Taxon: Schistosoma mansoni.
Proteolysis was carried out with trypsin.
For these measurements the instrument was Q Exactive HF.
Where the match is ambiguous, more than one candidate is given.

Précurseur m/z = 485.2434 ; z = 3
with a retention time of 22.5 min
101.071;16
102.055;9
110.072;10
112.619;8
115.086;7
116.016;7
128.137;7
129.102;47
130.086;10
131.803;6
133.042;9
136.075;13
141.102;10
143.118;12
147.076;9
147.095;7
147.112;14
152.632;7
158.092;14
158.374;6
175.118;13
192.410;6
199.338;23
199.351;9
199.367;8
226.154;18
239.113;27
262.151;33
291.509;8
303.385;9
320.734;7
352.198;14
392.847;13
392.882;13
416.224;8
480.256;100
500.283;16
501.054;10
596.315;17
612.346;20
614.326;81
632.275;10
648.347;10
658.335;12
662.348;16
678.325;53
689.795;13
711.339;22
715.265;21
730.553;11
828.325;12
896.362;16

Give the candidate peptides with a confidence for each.
THLQPAQPTTM[Oxidation]GR
Confidence in the match: 99%

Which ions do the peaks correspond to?
Imm-Q 101.07, Imm-H 110.07, y1-NH3 158.09, y1 175.12, b2 239.11, b3 352.20, y4-CH4SO 416.22, b4 480.26, y6-CH4SO 614.33, b6 648.35, y6 678.33

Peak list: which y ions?
y1 and y6.

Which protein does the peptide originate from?
Adenylosuccinate lyase (ASL, G4VQX9), residues 152 to 164.

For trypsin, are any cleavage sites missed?
There are none.